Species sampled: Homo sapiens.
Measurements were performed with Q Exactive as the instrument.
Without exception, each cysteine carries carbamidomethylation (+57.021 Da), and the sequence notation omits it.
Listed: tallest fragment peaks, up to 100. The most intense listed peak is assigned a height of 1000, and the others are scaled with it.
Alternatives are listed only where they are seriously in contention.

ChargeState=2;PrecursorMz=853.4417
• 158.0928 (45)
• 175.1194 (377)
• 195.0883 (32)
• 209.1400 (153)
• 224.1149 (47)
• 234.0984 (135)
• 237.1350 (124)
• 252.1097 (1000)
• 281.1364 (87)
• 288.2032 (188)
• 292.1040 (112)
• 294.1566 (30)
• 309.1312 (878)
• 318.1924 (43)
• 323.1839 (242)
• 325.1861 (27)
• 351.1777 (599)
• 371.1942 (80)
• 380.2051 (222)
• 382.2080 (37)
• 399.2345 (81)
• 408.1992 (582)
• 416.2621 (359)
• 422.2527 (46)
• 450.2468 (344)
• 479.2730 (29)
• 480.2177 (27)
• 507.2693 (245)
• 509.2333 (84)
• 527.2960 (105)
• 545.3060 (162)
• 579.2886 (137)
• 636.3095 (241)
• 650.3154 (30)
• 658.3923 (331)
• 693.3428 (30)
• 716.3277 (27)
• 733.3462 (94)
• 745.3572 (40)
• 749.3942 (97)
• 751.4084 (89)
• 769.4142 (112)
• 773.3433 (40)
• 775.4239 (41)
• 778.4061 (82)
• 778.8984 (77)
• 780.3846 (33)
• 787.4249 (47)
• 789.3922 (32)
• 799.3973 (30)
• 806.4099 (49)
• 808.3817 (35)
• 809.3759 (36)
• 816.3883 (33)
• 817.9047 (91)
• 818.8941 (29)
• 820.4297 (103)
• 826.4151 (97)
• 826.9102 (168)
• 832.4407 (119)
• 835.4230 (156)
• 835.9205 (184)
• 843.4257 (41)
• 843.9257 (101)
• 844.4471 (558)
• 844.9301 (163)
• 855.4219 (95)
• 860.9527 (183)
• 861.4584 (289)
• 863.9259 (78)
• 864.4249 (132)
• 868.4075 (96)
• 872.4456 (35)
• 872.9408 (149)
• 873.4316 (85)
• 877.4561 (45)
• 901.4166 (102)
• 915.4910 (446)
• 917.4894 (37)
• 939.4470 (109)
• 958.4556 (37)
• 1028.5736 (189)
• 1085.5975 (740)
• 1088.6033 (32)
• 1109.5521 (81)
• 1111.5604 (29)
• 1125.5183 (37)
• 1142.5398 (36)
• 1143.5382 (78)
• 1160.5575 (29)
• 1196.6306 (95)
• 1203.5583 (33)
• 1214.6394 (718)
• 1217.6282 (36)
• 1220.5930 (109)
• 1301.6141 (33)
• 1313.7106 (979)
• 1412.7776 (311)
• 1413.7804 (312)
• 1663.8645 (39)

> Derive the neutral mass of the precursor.
Using (m/z − 1.00728) × 2, the mass is 1704.869 Da.

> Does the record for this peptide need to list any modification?
Yes. What should be reported: acetylation on the N-terminus.

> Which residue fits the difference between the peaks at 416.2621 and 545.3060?
The two peaks differ by 129.0439; this matches glutamate (E), residue mass 129.0426.

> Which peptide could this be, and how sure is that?
  (ac)-GGHVVEGLAGELEQLR [high]

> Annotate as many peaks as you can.
y1-17 158.0928, y1 175.1194, y2 288.2032, internal-GHV 294.1566, internal-LEQ 371.1942, y3-17 399.2345, y3 416.2621, y4-18 527.2960, y4 545.3060, y5 658.3923, y6-18 769.4142, y14^2 775.4239, y6 787.4249, y7 844.4471, precursor-17^2 844.9301, y8 915.4910, y9 1028.5736, y10 1085.5975, y11-18 1196.6306, y11 1214.6394, y12 1313.7106, y13 1412.7776, y13 iso1 1413.7804

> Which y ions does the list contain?
y1, y2, y3, y4, y5, y6, y7, y8, y9, y10, y11, y12, y13 and y14.